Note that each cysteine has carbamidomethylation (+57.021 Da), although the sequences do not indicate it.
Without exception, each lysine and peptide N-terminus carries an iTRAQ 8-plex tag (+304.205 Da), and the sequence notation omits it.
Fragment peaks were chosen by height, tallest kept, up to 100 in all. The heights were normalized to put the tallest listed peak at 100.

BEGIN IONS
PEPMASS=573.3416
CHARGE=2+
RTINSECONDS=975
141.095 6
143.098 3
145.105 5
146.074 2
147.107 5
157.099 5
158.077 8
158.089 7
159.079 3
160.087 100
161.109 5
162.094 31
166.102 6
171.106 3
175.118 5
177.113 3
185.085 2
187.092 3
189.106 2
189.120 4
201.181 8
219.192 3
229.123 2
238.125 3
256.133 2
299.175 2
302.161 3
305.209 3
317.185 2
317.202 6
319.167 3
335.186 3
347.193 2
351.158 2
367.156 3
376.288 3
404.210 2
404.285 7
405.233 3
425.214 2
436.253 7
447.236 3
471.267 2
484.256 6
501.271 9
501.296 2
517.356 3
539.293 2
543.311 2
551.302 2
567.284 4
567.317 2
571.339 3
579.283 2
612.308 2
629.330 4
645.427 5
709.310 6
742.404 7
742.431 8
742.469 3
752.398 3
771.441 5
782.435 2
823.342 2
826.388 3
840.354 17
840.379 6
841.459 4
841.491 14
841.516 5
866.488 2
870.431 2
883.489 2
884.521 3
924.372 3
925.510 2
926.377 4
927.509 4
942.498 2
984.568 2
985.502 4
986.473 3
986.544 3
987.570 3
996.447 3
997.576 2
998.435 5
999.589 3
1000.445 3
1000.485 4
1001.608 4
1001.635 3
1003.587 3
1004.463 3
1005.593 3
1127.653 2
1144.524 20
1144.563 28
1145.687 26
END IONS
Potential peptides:
1. VLQPSAAR - 90%
Formula: C43[13C]7H88N15[15N]O14; Calculated mass: 1144.6871 Da; Precursor error: -16.1 ppm; Cleavages seen: 6 of 7; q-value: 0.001; Observed mass: 1144.669 Da; Residues whose order the peaks leave open: none
Fragment ions:
158.089: y1-NH3
175.118: y1
305.209: whole tag
317.185: y3
376.288: a1
404.285: b1
484.256: y5-NH3
501.271: y5
517.356: b2
612.308: y6-NH3
629.330: y6
645.427: b3
742.431: y7
742.469: b4
1145.687: prec

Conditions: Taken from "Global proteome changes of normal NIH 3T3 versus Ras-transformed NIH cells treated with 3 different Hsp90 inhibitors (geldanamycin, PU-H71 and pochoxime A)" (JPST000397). The sample analysed here came from Mus musculus. Conditions of this sample: material: cultured fibroblast cells; time: 24 h treatment; medium: DMEM with 10% fetal bovine serum; mixed in run: normal NIH-3T3 and Ras-transformed NIH-3T3 cells treated with vehicle (DMSO), geldanamycin, PU-H71 or pochoxime A. The digest was prepared with trypsin. The mass spectrometer was TripleTOF 5600.